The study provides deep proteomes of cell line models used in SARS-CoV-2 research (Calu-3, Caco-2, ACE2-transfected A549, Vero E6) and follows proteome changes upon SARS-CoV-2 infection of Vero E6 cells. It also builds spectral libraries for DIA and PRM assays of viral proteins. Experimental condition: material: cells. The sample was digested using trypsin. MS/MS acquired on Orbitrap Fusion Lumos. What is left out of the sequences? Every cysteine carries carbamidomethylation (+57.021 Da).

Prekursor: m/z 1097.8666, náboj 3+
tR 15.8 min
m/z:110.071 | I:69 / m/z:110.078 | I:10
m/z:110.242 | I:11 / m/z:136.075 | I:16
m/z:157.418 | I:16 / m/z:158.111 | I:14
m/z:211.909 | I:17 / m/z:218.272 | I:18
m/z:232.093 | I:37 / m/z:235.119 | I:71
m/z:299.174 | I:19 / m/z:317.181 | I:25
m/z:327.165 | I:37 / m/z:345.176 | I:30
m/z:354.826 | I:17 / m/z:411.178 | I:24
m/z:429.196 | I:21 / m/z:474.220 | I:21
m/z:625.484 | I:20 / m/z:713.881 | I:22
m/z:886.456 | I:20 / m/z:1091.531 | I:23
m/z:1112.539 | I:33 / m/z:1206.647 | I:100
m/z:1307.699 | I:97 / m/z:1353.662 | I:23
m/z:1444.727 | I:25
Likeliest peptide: SGSLIEPHYQPWSYMAHTGFESALNLLSR
Reliability: about even
Measured neutral mass: 3290.578 Da
Marked peaks:
m/z:110.071 | I:69 | id:imm(H) / m/z:110.078 | I:10 | id:unassigned
m/z:110.242 | I:11 | id:unassigned / m/z:136.075 | I:16 | id:imm(Y)
m/z:157.418 | I:16 | id:unassigned / m/z:158.111 | I:14 | id:unassigned
m/z:211.909 | I:17 | id:unassigned / m/z:218.272 | I:18 | id:unassigned
m/z:232.093 | I:37 | id:b3 / m/z:235.119 | I:71 | id:PH internal
m/z:299.174 | I:19 | id:ALN internal / m/z:317.181 | I:25 | id:a4
m/z:327.165 | I:37 | id:b4-H2O / m/z:345.176 | I:30 | id:b4
m/z:354.826 | I:17 | id:unassigned / m/z:411.178 | I:24 | id:unassigned
m/z:429.196 | I:21 | id:unassigned / m/z:474.220 | I:21 | id:unassigned
m/z:625.484 | I:20 | id:unassigned / m/z:713.881 | I:22 | id:y13-H2O 2+
m/z:886.456 | I:20 | id:unassigned / m/z:1091.531 | I:23 | id:unassigned
m/z:1112.539 | I:33 | id:b10 / m/z:1206.647 | I:100 | id:y11
m/z:1307.699 | I:97 | id:y12 / m/z:1353.662 | I:23 | id:unassigned
m/z:1444.727 | I:25 | id:unassigned